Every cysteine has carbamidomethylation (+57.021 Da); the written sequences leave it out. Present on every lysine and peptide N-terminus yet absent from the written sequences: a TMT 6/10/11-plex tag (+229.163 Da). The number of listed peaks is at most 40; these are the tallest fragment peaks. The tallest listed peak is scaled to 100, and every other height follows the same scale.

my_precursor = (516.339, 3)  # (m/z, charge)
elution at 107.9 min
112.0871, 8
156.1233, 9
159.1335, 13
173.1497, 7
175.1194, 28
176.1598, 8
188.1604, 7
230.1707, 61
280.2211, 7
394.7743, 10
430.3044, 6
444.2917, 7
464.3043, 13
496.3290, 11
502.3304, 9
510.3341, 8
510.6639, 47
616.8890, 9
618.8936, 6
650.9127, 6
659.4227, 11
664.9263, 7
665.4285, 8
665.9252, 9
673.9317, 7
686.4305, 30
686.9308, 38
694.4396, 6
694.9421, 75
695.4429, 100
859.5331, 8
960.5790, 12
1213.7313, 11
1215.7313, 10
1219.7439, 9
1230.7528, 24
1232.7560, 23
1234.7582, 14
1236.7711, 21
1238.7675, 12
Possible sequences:
#1 KTGAAAGKR [99%]
Mods: only the fixed ones
Molecular formula: C59[13C]12H126N17[15N]3O17
Monoisotopic mass: 1545.9923 Da
Explained intensity: 25%
Cleavages seen: 4 of 8
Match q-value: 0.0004
Stretches of unproven order: G3-A5, A6-K8
Peak assignments:
tag ion: 230.1707
p-NH3³⁺: 510.6639
y1: 175.1194
y8: 960.5790
y7: 859.5331
immonium R-NH3: 112.0871
p-H2O³⁺: 510.3341
b5²⁺: 444.2917

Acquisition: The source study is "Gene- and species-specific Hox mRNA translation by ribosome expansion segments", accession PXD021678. The analysed material came from Mus musculus. The proteins underwent trypsin digestion. Precursors were fragmented using HCD; instrument: LTQ Orbitrap Elite.